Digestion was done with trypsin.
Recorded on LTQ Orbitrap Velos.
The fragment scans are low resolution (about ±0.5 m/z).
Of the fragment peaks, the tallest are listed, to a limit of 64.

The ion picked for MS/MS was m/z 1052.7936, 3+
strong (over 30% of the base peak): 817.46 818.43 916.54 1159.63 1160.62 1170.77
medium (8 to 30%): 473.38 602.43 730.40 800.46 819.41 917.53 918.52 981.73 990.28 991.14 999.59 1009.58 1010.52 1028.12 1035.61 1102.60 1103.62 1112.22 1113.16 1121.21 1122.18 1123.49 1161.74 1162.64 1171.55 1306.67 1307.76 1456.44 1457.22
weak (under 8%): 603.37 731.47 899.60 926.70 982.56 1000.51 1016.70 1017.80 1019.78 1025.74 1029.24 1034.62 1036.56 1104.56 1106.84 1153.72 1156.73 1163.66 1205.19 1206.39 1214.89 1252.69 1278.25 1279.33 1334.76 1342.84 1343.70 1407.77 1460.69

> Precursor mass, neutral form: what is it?
3155.359 Da, calculated as (m/z − 1.00728) × 3.

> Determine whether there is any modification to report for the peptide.
Yes. Mods: oxidation on M8 and carbamidomethylation on C14.

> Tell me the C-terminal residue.
Arginine (R)

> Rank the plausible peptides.
NDALHDPM[+15.9949]VNSSYC[+57.0215]ETFGWVSQENLAR [99%]

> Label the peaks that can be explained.
817.46 y7 | 916.54 y8 | 1159.63 y10 | 818.43 y7 M+1 | 1170.77 b20^2+ | 1160.62 y10 M+1 | 917.53 y8 M+1 | 1121.21 b19^2+ | 1102.60 y9 | 730.40 y6 | 1112.22 b19-H2O^2+ | 999.59 b17^2+ | 602.43 y5 | 1306.67 y11 | 1028.12 b18^2+ | 1456.44 b25^2+ | 1307.76 y11 M+1 | 1123.49 b10 | 473.38 y4 | 800.46 y7-NH3 | 1342.84 b23^2+ | 1278.25 b22^2+ | 731.47 y6 M+1 | 1205.19 b21-H2O^2+ | 1460.69 b13 | 603.37 y5 M+1 | 1407.77 y12

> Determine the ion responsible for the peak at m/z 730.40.
Peak m/z 730.40 -> y6: the last 6 residues (QENLAR), charge 1+.

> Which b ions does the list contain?
b10, b13, b17, b18, b19, b20, b22, b23 and b25.

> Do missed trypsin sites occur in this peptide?
None were missed.